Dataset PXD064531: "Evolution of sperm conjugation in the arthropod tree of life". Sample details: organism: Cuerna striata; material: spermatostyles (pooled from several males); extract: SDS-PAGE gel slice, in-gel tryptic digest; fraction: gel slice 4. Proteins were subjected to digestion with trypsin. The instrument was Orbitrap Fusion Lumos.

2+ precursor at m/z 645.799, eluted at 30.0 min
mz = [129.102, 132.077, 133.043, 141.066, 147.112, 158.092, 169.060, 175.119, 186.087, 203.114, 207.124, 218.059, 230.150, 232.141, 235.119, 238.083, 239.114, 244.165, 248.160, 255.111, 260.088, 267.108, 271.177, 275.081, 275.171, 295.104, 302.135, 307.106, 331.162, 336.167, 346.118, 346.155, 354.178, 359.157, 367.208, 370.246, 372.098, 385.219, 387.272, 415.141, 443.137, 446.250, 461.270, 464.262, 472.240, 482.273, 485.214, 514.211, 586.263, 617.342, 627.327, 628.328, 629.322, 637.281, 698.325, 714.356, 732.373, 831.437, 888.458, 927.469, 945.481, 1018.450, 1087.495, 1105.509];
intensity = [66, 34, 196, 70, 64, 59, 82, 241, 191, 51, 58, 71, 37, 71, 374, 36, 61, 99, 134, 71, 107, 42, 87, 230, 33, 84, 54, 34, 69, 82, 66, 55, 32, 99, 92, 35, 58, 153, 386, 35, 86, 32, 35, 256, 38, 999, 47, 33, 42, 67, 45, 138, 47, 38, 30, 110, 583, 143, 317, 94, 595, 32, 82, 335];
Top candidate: ANC(+57.02)GGVSYPHTK
Confidence in the match: 99%
Molecular formula: C54H83N17O18S | Monoisotopic mass: 1289.5823 Da | Matched intensity: 71% | Cleavages seen: 9 of 11 | Source protein: Peptidase S1 domain-containing protein (g.13647, A0A1B6EV87) | Order not fixed by the main ion series: A1-N2, S7-Y8
Annotation:
147.11 → y1
248.16 → y2
385.22 → y3
482.27 → y4
732.37 → y6
831.44 → y7
888.46 → y8
945.48 → y9
1105.51 → y10
186.09 → b2
346.12 → b3
129.10 → y1-H2O
230.15 → y2-H2O
367.21 → y3-H2O
464.26 → y4-H2O
627.33 → y5-H2O
714.36 → y6-H2O
927.47 → y9-H2O
1087.50 → y10-H2O
169.06 → b2-NH3
443.14 → b5-NH3
158.09 → a2
637.28 → parent-NH3 2+
207.12 → int PH-CO
218.06 → int C(+57.02)G
235.12 → int PH
239.11 → int HT
275.08 → int NC(+57.02)
336.17 → int PHT
485.21 → int SYPH
133.04 → imm C(cam)